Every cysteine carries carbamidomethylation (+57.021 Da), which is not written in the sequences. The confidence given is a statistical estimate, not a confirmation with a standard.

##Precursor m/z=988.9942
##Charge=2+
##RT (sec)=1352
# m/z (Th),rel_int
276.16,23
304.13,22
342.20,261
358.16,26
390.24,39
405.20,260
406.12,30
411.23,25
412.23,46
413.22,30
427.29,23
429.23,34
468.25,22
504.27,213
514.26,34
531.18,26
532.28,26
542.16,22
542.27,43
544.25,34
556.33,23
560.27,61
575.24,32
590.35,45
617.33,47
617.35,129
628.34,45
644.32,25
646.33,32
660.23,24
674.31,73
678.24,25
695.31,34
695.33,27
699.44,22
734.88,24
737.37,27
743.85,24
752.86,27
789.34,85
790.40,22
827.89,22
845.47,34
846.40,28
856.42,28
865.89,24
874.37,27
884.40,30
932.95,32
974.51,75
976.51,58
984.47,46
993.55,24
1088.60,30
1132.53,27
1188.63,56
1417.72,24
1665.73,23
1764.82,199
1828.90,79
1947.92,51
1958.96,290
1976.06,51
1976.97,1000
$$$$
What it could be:
1. LVESMNDTIEDILVEEK (confidence 0.90)
Mass error: +4.0 ppm
Explained intensity: 62%
Protein: ATP-dependent RNA helicase DRS1 (DRS1, P32892)
Residues: 627-643
Neutral mass: 1975.974 Da
Stretches of unproven order: L1-V2, T8-I9, D11-I12, E16-K17
Peak assignments: y2 276.16; b3 342.20; internal-IED 358.16; y3 405.20; b4-H2O 411.23; b4 429.23; y4 504.27; a5 532.28; b5-H2O 542.27; b5 560.27; y5 617.35; b6 674.31; b7 789.34; y7 845.47; y8 974.51; b10 1132.53; y10 1188.63; y12 1417.72; y15 1764.82; precursor 1976.97

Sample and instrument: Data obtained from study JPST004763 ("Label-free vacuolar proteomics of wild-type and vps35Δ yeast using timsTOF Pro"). Sample origin: Saccharomyces cerevisiae. Vacuoles were isolated from wild-type and vps35 deletion Saccharomyces cerevisiae grown to stationary phase and analysed by label-free proteomics. The aim was to identify retromer cargoes that accumulate in vacuoles when the retromer subunit Vps35 is missing. Sample conditions: strain: BY4741; material: isolated vacuoles; genotype: vps35 deletion; time: stationary phase. The proteins underwent trypsin digestion. The mass spectrometer used for acquisition was timsTOF Pro.